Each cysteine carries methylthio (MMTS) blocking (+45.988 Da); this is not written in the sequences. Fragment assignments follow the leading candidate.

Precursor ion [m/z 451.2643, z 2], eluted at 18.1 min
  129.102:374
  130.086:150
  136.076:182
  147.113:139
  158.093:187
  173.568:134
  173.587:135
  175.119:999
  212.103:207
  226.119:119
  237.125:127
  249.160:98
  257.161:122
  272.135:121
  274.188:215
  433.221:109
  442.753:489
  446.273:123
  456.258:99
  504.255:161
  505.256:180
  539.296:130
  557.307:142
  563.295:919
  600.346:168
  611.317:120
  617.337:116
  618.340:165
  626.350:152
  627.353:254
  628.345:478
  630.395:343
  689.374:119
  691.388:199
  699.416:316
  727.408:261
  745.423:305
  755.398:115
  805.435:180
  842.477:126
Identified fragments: 175.119: y1, 274.188: y2, 446.273: y4, 630.395: y6, 745.423: y7, 272.135: b2, 456.258: b4, 557.307: b5, 628.345: b6, 727.408: b7, 158.093: y1-NH3, 257.161: y2-NH3, 539.296: b5-H2O, 611.317: b6-NH3, 600.346: a6, 699.416: a7, 442.753: precursor-NH3²⁺
Call: RDAITAVR
Confidence: almost certain, 99%
Modifications: none
Molecular formula: C37H68N14O12
Precursor error: -0.1 ppm
Share of listed intensity explained: 51%
Cleavages seen: 6 of 7
Source protein: Collagen alpha-3(VI) chain (Col6a3, E9PWQ3)
Position in protein: 505-512
Taxon: Mus musculus

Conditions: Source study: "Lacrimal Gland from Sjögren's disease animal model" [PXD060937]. The sample was prepared from Mus musculus. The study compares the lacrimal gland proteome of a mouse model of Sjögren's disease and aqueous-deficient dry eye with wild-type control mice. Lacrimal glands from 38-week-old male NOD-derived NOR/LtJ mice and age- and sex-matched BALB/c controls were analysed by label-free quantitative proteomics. Recorded for this sample: material: lacrimal gland; strain: NOR/LtJ (NOD-derived); health: Sjögren's disease model (dry eye); time: 38 weeks of age; extract: urea lysate, S-Trap tryptic digest. Proteolysis: trypsin. The instrument in this experiment was Orbitrap Fusion ETD; ions were fragmented by HCD.